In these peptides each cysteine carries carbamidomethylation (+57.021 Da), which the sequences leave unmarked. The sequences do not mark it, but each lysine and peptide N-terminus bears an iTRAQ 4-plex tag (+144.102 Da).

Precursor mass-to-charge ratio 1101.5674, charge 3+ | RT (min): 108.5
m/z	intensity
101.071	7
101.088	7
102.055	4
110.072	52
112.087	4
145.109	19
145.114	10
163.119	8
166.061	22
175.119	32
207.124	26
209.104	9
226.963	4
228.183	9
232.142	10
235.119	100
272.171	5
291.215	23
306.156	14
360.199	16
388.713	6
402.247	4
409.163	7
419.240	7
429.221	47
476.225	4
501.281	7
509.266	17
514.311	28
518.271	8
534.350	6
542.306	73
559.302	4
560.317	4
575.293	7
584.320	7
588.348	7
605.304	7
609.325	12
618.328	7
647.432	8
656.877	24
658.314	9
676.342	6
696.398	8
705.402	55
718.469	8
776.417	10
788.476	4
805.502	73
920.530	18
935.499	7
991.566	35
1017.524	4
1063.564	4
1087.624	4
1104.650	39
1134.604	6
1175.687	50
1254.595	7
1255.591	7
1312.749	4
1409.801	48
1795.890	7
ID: SQS(ph)LPHSATVTLSGTSDPHALADSALSKR
Assignment confidence: 0.85
Chemical formula: C131[13C]6H229N40[15N]2O50P | Calculated monoisotopic mass: 3301.6547 Da | Mass error: +7.8 ppm | Intensity explained: 79% | Cleavages seen: 13 of 28 | From protein: TBC1 domain family member 22A (Tbc1d22a, Q8R5A6) | Location: 164-192 | Taxon: Mus musculus | Observed mass: 3301.680 Da | Order not fixed by the main ion series: S3-D17, S27-K28
Assignments: 235.119 is int. PH, 805.502 is y6, 542.306 is b4-H3PO4, 705.402 is y12²⁺, 110.072 is immonium H, 1175.687 is y10, 1409.801 is y12, 429.221 is b3-H3PO4, 1104.650 is y9, 991.566 is y8, 175.119 is y1, 207.124 is int. PH-CO, 656.877 is y11²⁺, 145.109 is tag ion, 920.530 is y7, 360.199 is b2, 306.156 is int. PHA, 776.417 is b6-H3PO4, 232.142 is b1, 658.314 is b11-H2O²⁺, 209.104 is int. HA, 518.271 is b9-H3PO4²⁺, 696.398 is y12-H2O²⁺, 718.469 is y5, 647.432 is y4, 605.304 is int. PHALAD, 1795.890 is b17-H3PO4, 588.348 is y10²⁺, 419.240 is int. PHAL, 101.071 is immonium Q, 618.328 is b11-H3PO4²⁺, 1134.604 is b10-H3PO4, 534.350 is y3, 388.713 is b6-H3PO4²⁺, 112.087 is immonium R-NH3, 788.476 is y6-NH3, 1087.624 is y9-NH3, 1312.749 is y11

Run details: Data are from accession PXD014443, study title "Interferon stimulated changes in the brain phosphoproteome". Sample from Mus musculus. Recorded for this sample: material: primary astrocytes; extract: singly phosphorylated peptides; fraction: 2. enzyme=trypsin. The mass spectrometer used for acquisition was Q Exactive.